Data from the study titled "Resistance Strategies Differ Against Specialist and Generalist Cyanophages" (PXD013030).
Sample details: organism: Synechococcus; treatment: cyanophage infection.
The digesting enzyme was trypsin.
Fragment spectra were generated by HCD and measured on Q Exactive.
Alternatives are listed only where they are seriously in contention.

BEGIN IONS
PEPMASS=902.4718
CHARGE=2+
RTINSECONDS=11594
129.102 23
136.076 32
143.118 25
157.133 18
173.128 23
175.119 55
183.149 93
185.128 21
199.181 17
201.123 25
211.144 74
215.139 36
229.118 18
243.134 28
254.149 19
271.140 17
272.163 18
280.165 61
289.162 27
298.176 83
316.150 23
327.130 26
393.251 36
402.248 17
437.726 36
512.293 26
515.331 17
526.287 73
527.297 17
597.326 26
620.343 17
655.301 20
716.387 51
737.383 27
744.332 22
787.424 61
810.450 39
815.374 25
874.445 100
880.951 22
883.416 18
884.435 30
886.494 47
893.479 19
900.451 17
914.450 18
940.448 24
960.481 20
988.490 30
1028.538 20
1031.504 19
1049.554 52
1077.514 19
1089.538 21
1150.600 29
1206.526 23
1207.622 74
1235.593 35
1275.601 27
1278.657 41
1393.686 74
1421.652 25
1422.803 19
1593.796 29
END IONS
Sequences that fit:
1. [+26.0157]-ALSIDAGTYVAGFSHLR	fairly high, 85%
PTMs: an acetaldehyde adduct on the N-terminus
Matched intensity: 54%
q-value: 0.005
Order not shown by the fragments: A1-L2, G12-F13, S14-L16
Peak assignments: 136.076 immonium Y | 173.128 internal LS-CO | 175.119 y1 | 183.149 a2 | 201.123 internal LS | 211.144 b2 | 229.118 internal ID | 280.165 b3-H2O | 298.176 b3 | 316.150 internal SID | 393.251 b4-H2O | 512.293 y4 | 526.287 b5 | 597.326 b6 | 716.387 y6 | 737.383 b8-H2O | 787.424 y7 | 886.494 y8 | 900.451 b9-H2O | 1049.554 y9 | 1150.600 y10 | 1207.622 y11 | 1278.657 y12 | 1393.686 y13 | 1593.796 y15